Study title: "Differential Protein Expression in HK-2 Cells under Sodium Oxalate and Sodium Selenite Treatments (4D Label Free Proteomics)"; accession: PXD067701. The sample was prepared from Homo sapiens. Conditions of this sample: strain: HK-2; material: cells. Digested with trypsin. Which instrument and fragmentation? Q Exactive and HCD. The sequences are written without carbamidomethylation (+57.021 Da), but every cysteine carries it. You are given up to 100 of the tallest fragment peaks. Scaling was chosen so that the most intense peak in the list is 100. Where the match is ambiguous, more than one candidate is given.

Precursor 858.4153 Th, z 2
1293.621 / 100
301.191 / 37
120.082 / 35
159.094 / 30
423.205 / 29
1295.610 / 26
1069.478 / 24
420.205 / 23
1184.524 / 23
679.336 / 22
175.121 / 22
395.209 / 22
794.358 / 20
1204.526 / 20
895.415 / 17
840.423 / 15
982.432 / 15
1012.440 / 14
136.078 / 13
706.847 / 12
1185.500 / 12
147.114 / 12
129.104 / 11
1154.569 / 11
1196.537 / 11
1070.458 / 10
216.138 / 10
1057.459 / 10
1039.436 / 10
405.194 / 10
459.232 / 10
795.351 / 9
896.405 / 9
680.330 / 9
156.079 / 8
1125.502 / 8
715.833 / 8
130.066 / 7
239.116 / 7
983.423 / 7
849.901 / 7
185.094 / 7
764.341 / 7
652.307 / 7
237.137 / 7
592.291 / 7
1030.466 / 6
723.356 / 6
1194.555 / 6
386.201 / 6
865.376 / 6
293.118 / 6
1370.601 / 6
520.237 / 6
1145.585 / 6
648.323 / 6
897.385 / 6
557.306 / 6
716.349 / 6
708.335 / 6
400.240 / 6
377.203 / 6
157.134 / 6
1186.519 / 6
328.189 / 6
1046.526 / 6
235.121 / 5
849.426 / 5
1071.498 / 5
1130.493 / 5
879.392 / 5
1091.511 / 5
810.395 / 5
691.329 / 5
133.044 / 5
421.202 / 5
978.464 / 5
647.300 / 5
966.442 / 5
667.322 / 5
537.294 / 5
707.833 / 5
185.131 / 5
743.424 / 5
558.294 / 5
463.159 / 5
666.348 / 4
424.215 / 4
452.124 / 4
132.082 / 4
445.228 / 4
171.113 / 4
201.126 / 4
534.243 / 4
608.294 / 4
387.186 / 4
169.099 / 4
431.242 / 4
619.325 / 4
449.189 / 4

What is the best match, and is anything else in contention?
1. SPTHPALFACVDGMGR [very strong, 99%]

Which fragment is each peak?
120.082 = imm(F) | 133.044 = imm(C(cam)) | 175.121 = y1 | 185.094 = b2 | 395.209 = a4 | 405.194 = b4-18 | 420.205 = y4 | 423.205 = b4 | 647.300 = y12(2+) | 706.847 = y13-18(2+) | 715.833 = y13(2+) | 849.901 = parent-17(2+) | 865.376 = y8 | 1012.440 = y9 | 1125.502 = y10 | 1196.537 = y11 | 1293.621 = y12

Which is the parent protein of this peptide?
Cytoplasmic dynein 1 intermediate chain 2 (DYNC1I2, Q13409), residues 533 to 548.